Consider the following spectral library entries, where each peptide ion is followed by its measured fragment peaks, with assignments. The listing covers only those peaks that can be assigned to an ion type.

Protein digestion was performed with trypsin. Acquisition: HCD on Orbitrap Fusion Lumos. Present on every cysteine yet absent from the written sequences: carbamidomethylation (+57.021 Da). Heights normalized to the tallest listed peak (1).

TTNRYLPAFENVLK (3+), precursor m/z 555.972
-----
120.080	0.087 <imm F>
129.102	0.053 <y1-H2O>
130.086	0.041 <y1-NH3>
136.075	0.072 <imm Y>
141.101	0.065 <int PA-CO>
147.112	0.070 <y1>
169.096	0.094 <int PA>
175.107	0.050 <a2>
203.102	0.040 <b2>
260.197	0.050 <y2>
318.659	0.061 <b5^2>
366.197	0.078 <b6-H2O^2>
375.201	0.045 <b6^2>
423.729	0.055 <b7^2>
459.259	0.498 <y8^2>
473.247	0.139 <b4>
473.312	0.053 <y4>
559.249	0.051 <int PAFEN>
602.353	0.125 <y5>
636.314	0.391 <b5>
658.320	0.110 <int PAFENV>
721.400	0.254 <a6>
723.885	0.214 <y12-NH3^2>
732.407	0.138 <y12^2>
732.903	0.145 <y12^2+i>
749.405	1.000 <b6>
782.925	0.040 <y13^2>
820.459	0.342 <y7>
900.492	0.039 <y8-NH3>
917.512	0.917 <y8>
-----
Estimated probability: 99%